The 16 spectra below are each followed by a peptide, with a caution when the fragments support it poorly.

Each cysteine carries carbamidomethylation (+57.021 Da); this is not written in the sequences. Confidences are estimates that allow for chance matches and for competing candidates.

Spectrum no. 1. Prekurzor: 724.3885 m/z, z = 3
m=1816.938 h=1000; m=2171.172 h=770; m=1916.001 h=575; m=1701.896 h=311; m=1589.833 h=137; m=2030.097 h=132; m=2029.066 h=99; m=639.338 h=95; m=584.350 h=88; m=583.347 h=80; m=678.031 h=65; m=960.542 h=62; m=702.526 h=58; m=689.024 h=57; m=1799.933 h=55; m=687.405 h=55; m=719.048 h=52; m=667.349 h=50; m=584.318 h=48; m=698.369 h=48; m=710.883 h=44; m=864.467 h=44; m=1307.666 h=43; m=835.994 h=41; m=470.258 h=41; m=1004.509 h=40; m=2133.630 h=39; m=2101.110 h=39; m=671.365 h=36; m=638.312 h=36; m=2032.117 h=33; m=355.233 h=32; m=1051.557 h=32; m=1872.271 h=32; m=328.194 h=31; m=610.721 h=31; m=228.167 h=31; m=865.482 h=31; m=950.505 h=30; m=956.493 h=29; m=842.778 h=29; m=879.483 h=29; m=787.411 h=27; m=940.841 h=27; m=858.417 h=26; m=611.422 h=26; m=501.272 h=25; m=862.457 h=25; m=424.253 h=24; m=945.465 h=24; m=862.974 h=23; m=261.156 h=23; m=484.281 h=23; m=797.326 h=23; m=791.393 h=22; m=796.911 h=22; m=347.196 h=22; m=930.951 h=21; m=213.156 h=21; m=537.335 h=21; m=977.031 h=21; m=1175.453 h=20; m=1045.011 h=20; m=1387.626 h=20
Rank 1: AALVDINCVK[+86.0368]HIIYVDNK, 85%
Precursor mass error: -0.9 ppm; Bond coverage: 11 of 17; Species: Mus musculus
Ion assignments:
228.167	a3
261.156	y2
355.233	b4
470.258	b5
501.272	y8(2+)
583.347	b6
638.312	y5
639.338	y15(3+)
710.883	b12(2+)
864.467	y7
956.493	b9
1004.509	b17-17(2+)
1307.666	b11
1701.896	y13
1799.933	y14-17
1816.938	y14
1916.001	y15
2029.066	y16

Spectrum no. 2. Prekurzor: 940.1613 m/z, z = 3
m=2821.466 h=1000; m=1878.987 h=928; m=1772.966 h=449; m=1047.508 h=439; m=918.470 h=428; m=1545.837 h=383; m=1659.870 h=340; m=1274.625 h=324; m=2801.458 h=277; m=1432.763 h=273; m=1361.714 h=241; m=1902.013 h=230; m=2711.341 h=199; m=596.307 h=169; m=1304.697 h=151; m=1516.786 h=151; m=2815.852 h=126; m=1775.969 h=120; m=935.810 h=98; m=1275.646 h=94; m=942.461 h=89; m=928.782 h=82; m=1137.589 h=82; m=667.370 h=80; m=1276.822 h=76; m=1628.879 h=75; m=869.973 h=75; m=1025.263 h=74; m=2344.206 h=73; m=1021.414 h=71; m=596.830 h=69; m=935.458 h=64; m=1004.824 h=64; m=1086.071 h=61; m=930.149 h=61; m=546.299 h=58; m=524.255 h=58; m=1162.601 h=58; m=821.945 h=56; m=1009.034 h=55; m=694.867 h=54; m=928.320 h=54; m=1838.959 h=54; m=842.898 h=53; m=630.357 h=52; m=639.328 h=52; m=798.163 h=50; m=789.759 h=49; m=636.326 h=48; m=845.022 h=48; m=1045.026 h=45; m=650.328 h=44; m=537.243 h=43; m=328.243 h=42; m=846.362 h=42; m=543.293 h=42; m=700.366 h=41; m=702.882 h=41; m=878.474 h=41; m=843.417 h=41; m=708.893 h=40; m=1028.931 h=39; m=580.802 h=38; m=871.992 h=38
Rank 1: GHLDNISNNLLIGAINIENGK[+72.0211]ANSVR, 35%
Ion assignments:
537.243	b5
546.299	y5
596.307	b11(2+)
650.328	b6
878.474	b17-17(2+)
1304.697	b12
1361.714	b13
1432.763	b14
1545.837	b15
1659.870	b16
1772.966	b17
1902.013	b18
2344.206	b22

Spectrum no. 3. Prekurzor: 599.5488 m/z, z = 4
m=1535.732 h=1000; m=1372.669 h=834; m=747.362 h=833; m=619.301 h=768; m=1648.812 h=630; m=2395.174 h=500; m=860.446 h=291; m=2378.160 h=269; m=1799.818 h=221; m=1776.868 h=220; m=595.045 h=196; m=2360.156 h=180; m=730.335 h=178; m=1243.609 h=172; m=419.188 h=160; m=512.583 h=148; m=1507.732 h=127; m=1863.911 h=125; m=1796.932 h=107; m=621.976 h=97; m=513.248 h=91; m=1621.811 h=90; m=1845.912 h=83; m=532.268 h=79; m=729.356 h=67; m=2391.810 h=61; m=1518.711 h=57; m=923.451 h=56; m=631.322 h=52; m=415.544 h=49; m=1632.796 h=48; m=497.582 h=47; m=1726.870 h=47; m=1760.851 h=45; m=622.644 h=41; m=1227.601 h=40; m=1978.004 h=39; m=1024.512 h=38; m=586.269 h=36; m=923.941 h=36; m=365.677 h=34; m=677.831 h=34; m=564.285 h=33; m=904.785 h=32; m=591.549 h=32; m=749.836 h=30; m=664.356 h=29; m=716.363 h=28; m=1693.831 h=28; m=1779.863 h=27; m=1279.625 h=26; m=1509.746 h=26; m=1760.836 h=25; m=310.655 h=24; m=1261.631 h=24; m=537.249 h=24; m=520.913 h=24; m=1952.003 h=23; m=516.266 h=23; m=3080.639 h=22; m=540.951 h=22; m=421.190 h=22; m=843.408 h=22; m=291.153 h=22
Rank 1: no confident match

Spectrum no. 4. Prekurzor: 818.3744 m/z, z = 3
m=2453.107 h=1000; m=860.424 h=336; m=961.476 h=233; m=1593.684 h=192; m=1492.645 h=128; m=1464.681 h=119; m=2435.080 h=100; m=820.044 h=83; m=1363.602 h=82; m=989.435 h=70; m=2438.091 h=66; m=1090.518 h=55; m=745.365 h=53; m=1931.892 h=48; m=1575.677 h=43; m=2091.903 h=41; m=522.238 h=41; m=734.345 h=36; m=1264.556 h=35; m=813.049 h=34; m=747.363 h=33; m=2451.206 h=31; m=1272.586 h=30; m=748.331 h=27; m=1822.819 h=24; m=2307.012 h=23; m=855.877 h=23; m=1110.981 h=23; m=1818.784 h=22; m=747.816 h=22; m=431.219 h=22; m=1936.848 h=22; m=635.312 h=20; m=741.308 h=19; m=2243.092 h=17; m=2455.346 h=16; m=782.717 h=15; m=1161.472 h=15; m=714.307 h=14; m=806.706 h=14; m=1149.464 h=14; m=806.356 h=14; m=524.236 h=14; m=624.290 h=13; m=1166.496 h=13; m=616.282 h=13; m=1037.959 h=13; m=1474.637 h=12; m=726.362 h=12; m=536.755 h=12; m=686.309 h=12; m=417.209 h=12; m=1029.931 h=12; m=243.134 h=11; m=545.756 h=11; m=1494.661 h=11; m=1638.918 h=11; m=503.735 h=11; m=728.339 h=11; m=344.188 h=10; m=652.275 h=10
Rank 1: RTCVDIDECK[+86.0368]ETPQLCSQK, 90%
Precursor mass error: -0.8 ppm; Bond coverage: 11 of 18; Species: Mus musculus
Ion assignments:
344.188	y3-18
522.238	y4
536.755	y9-18(2+)
545.756	y9(2+)
635.312	y5
728.339	b6-17
745.365	b6
860.424	y7
961.476	y8
989.435	b8
1037.959	b16-17(2+)
1090.518	y9
1149.464	b9
1363.602	b10
1464.681	y11
1474.637	b11-18
1492.645	b11
1575.677	b12-18
1593.684	b12
1818.784	b14
1931.892	b15
1936.848	y15
2091.903	b16
2307.012	b18
2453.107	p

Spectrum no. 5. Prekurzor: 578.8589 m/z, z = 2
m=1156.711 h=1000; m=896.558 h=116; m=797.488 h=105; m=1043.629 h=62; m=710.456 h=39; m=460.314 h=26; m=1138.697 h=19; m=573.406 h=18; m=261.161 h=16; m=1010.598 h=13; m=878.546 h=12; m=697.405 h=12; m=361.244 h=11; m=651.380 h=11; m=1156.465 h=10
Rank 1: LFVSHIVK[+86.0368]K, 90%
Precursor mass error: +1.4 ppm; Bond coverage: 8 of 8; Species: Mus musculus
Ion assignments:
261.161	b2
361.244	y2
460.314	y3
573.406	y4
697.405	b6
710.456	y5
797.488	y6
878.546	y7-18
896.558	y7
1010.598	b8
1043.629	y8
1156.711	p

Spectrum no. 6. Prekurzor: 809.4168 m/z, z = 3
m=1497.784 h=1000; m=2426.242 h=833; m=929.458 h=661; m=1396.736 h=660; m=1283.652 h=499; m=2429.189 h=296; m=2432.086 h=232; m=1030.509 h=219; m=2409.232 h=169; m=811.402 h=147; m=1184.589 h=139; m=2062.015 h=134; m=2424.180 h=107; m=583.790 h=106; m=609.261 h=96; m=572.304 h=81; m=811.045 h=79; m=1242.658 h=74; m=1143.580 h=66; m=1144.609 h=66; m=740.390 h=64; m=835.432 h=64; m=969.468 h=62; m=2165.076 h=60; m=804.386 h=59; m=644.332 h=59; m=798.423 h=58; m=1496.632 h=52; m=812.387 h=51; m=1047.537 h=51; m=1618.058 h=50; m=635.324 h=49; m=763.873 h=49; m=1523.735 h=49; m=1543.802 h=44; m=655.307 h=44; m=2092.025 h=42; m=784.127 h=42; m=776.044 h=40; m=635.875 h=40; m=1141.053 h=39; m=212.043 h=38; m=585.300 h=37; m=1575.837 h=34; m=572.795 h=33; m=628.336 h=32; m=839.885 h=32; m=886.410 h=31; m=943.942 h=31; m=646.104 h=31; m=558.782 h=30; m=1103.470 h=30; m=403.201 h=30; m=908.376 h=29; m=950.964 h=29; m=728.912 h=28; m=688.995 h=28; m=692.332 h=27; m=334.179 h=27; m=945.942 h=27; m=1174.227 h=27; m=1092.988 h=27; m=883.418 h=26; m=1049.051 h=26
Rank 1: RLEEPEESK[+86.0368]VLTPEEQLADK, 40%
Ion assignments:
572.304	y10(2+)
583.790	b9-18(2+)
728.912	y12(2+)
740.390	b12-18(2+)
883.418	b7
929.458	y8
1030.509	y9
1047.537	b17(2+)
1143.580	y10
1184.589	b9
1242.658	y11
1283.652	b10
1396.736	b11
1497.784	b12
1543.802	y13
2165.076	b18
2426.242	p

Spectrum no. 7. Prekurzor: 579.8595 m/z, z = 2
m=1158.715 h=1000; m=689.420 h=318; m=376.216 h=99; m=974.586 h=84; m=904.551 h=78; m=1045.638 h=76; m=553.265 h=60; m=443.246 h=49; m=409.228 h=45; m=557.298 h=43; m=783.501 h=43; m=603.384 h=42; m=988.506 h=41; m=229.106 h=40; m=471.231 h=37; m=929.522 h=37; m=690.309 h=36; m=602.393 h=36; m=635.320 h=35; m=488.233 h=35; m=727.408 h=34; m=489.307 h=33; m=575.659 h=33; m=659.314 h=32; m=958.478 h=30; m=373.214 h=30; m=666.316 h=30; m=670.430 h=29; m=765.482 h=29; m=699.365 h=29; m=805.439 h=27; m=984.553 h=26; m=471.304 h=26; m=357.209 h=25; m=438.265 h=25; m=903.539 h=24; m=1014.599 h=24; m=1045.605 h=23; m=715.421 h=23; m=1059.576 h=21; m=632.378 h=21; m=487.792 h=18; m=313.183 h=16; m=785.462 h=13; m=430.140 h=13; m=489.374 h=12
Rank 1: LAAK[+86.0368]SLIQTK, 90%
Precursor mass error: +2.1 ppm; Bond coverage: 7 of 9; Species: Mus musculus
Ion assignments:
376.216	y3
487.792	y8(2+)
489.307	y4
602.393	y5
689.420	y6
765.482	b7-18
783.501	b7
903.539	y7
974.586	y8
1045.638	y9
1158.715	p

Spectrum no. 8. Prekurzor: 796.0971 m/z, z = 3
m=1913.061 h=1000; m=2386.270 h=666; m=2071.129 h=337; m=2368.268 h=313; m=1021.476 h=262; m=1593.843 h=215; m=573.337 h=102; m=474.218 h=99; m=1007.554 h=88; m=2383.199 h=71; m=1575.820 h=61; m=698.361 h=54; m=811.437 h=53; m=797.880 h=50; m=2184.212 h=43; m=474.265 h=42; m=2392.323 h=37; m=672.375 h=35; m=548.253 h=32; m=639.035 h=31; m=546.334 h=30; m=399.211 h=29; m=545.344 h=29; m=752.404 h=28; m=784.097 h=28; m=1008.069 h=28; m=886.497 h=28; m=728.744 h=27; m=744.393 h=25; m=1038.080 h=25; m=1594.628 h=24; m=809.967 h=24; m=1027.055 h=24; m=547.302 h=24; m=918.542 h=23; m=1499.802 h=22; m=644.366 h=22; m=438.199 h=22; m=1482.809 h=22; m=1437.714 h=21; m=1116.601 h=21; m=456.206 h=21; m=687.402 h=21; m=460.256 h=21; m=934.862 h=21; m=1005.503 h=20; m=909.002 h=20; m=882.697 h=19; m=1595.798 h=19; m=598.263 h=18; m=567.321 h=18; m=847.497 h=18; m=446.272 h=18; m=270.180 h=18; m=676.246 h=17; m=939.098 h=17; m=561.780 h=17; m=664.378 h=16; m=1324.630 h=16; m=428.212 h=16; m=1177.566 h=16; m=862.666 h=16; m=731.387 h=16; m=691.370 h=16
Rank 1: DSLGTPGAAHLIIK[+86.0368]DLGEIHSR, 25%
Ion assignments:
399.211	y3
456.206	b5-18
474.218	b5
547.302	int PGAAHL
698.361	y6
728.744	y20(3+)
811.437	y7
1007.554	y18(2+)
1027.055	y19-18(2+)
1575.820	b15
1913.061	y17
2071.129	y19
2184.212	y20
2386.270	p

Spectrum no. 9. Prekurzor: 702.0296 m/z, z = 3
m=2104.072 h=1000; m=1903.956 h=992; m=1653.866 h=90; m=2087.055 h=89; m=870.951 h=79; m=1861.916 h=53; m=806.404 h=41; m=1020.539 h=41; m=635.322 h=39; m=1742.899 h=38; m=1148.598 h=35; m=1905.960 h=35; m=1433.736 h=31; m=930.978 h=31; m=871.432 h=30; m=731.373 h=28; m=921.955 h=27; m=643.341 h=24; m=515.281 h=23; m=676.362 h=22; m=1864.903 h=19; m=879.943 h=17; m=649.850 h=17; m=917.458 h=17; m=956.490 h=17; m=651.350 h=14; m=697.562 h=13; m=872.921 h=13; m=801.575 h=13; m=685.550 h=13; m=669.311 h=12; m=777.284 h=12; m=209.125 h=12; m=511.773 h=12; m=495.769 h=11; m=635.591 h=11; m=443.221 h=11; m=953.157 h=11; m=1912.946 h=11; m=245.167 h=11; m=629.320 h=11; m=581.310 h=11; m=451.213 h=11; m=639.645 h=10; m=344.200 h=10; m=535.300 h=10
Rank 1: SIYSPHTGIQK[+86.0368]YQDGVPK, 90%
Precursor mass error: +1.6 ppm; Bond coverage: 8 of 17; Species: Mus musculus
Ion assignments:
451.213	b4
515.281	y5
635.322	y16(3+)
643.341	y6
649.850	b11(2+)
651.350	y11-17(2+)
731.373	b12(2+)
806.404	y7
870.951	y15(2+)
872.921	b15-17(2+)
921.955	b16-18(2+)
956.490	b9
1020.539	y8
1148.598	y9
1653.866	y14
1903.956	y16
2104.072	p

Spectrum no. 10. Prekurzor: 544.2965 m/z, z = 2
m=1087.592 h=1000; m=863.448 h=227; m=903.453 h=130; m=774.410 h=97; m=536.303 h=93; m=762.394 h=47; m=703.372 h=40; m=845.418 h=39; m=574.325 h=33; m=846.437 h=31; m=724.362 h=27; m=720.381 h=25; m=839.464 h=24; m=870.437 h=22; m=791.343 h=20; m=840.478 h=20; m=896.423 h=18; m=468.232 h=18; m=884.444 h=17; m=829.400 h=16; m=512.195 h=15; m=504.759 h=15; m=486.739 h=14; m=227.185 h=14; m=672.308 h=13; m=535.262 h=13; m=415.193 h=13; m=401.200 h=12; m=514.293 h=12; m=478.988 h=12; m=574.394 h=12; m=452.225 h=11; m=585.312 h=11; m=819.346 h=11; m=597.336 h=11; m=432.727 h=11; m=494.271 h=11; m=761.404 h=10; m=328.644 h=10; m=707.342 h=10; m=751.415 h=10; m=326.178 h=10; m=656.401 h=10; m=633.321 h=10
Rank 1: ALEAEK[+86.0368]NAR, 40%
Ion assignments:
452.225	y7(2+)
574.325	y4
703.372	y5
774.410	y6
896.423	b8-17
903.453	y7

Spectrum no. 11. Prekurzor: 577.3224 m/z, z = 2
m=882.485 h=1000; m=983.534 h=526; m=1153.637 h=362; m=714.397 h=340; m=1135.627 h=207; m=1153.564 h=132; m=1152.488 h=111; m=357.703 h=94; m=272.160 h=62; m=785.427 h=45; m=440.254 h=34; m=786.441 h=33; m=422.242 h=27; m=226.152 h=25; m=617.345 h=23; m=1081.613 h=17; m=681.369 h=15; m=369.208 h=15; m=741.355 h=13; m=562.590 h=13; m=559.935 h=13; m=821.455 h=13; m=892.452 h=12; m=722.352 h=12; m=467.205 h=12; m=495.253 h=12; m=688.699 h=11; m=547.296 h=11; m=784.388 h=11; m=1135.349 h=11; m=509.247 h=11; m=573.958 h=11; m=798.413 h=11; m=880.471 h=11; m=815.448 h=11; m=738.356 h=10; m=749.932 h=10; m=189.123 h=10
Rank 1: AVTPAPPMK[+86.0368]R, 90%
Precursor mass error: -2.0 ppm; Bond coverage: 5 of 9; Species: Mus musculus
Ion assignments:
272.160	b3
357.703	y5(2+)
369.208	b4
422.242	b5-18
440.254	b5
617.345	y4
714.397	y5
785.427	y6
882.485	y7
983.534	y8
1153.637	p

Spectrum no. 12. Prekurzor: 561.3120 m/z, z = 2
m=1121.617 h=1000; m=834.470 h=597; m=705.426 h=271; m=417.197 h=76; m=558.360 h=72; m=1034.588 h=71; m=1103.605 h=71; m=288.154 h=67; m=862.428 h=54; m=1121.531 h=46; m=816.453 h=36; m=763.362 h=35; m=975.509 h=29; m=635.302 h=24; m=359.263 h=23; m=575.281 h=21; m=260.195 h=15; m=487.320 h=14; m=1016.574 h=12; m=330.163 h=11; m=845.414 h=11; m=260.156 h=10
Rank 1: SK[+72.0211]EFAQVIK, 90%
Precursor mass error: -3.0 ppm; Bond coverage: 8 of 8; Species: Mus musculus
Ion assignments:
260.156	a2
260.195	y2
288.154	b2
330.163	int K[+72.0211]E
359.263	y3
417.197	b3
487.320	y4
558.360	y5
635.302	b5
705.426	y6
763.362	b6
816.453	y7-18
834.470	y7
862.428	b7
975.509	b8
1016.574	y8-18
1034.588	y8
1121.617	p

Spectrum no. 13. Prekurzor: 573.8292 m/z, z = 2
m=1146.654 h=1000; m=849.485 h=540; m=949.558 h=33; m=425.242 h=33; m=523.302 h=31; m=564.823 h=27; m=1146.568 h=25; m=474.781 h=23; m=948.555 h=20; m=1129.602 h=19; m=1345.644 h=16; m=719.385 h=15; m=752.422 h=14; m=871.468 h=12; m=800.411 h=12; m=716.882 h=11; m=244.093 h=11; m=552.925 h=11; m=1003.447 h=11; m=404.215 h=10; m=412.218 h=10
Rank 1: TPVPSK[+86.0368]YIR, 85%
Precursor mass error: -0.5 ppm; Bond coverage: 4 of 8; Species: Mus musculus
Ion assignments:
425.242	y6(2+)
474.781	y7(2+)
523.302	y8(2+)
564.823	p-18(2+)
752.422	y5
849.485	y6
948.555	y7
1146.654	p

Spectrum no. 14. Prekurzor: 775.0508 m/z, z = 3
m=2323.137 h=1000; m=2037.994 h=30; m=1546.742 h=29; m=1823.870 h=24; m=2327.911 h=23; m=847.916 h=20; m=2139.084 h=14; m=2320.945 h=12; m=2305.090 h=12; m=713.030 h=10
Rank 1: DAVK[+86.0368]EEDSLHWQRPGDVQK, 35%
Ion assignments:
713.030	y17(3+)
847.916	y14(2+)
1823.870	y15
2037.994	y16
2323.137	p

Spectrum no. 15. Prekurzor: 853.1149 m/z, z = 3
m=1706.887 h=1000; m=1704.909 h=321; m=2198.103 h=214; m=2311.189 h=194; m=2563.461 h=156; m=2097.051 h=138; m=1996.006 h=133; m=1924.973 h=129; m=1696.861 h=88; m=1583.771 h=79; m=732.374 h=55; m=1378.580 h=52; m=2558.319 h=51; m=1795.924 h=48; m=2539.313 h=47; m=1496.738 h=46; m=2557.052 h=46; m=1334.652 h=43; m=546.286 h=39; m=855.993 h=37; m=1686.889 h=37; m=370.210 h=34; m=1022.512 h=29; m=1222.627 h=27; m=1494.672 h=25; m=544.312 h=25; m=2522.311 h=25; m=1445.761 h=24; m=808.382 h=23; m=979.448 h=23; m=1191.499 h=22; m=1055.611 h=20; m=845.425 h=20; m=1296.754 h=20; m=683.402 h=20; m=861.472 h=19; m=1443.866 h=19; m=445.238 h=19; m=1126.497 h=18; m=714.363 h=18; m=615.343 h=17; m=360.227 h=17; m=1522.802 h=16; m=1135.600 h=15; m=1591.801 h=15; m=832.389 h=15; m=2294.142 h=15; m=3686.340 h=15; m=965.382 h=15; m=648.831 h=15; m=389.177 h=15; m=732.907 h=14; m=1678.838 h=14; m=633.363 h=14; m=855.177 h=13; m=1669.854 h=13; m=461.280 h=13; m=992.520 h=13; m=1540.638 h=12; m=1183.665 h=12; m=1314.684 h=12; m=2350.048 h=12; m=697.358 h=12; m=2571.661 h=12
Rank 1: VFLTTAEVISQQVSDK[+72.0211]HLQEGR, 30%
Ion assignments:
360.227	b3
461.280	b4
544.312	b5-18
615.343	b6-18
633.363	b6
861.472	b8
1222.627	y10-18
1496.738	y12
1583.771	y13
1678.838	y14-18
1696.861	y14
1795.924	y15
1924.973	y16
1996.006	y17
2097.051	y18
2198.103	y19
2294.142	y20-17
2311.189	y20

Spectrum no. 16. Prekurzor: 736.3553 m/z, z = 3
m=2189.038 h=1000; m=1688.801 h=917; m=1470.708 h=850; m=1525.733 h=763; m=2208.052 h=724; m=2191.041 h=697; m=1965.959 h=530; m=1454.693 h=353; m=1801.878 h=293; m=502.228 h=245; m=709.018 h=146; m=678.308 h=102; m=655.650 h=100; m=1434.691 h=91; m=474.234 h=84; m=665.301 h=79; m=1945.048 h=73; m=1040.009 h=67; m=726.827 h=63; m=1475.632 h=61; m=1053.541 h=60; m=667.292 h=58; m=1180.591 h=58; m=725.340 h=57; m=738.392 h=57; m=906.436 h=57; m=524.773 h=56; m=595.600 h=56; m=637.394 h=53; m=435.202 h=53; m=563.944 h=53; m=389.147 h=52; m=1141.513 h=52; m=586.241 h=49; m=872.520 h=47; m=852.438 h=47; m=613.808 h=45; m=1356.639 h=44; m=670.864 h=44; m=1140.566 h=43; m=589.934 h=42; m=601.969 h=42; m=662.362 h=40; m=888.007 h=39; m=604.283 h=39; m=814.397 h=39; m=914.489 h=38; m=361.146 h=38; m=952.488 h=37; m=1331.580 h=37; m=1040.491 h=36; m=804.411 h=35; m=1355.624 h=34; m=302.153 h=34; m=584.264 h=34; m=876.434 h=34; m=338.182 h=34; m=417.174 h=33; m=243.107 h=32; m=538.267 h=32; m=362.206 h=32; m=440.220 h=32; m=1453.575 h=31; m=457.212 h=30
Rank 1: QNYLYAVK[+86.0368]DHDM[+15.9949]FGYIK, 85%
Precursor mass error: +1.6 ppm; Bond coverage: 8 of 16; Species: Mus musculus
Ion assignments:
243.107	b2
389.147	b3-17
440.220	int YLY
502.228	b4-17
524.773	b8-18(2+)
655.650	y15(3+)
665.301	b5-17
678.308	y10(2+)
852.438	b7
1040.009	y16(2+)
1141.513	y9
1355.624	y10
1356.639	y10 isotope
1454.693	y11
1525.733	y12
1688.801	y13
1801.878	y14

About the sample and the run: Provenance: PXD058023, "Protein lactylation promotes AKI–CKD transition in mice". The sample under study is from Mus musculus. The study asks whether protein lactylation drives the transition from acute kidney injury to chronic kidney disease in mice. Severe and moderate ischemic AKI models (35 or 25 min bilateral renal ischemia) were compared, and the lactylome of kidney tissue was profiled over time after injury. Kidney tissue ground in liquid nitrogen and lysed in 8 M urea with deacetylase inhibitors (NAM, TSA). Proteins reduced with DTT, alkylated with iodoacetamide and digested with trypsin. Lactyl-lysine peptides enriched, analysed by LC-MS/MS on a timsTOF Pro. Digestion protease: trypsin. The mass spectrometer used for acquisition was timsTOF Pro. Fragment m/z values are singly charged equivalents where a charge could be assigned, and as recorded otherwise.